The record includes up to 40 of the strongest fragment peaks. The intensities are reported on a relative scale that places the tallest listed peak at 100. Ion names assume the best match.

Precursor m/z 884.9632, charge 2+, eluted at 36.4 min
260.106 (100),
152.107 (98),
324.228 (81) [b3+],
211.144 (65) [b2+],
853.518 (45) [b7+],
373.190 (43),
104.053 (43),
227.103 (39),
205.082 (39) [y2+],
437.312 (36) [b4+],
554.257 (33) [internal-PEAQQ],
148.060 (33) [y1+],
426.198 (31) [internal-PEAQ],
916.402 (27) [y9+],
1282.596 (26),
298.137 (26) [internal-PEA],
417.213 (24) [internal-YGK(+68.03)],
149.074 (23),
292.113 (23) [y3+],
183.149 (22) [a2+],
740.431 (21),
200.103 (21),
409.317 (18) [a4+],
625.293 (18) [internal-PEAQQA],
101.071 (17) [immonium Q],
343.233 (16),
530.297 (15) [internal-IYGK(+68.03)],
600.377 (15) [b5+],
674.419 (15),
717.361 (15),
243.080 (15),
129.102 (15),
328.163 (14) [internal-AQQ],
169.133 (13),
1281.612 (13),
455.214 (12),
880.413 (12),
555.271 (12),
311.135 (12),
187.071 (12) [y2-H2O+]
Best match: PLLIYGK(+68.03)PEAQQASGE
Confidence: 0.90
Modified residues: crotonylation on K7
Elemental formula: C80H125N19O26
Theoretical neutral mass: 1767.9043 Da
Share of listed intensity explained: 51%
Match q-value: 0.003
Observed mass: 1767.912 Da
Residues the ladder does not order: P1-L2, G6-K7, P8-A13

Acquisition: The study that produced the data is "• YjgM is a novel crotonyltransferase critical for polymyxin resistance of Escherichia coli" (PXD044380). The sample comes from Escherichia coli. Sample details: material: whole-cell protein; genotype: wild type; extract: crotonyl-lysine peptide enrichment. Protein digestion was performed with trypsin. Tandem mass spectra were obtained on Q Exactive by means of HCD fragmentation.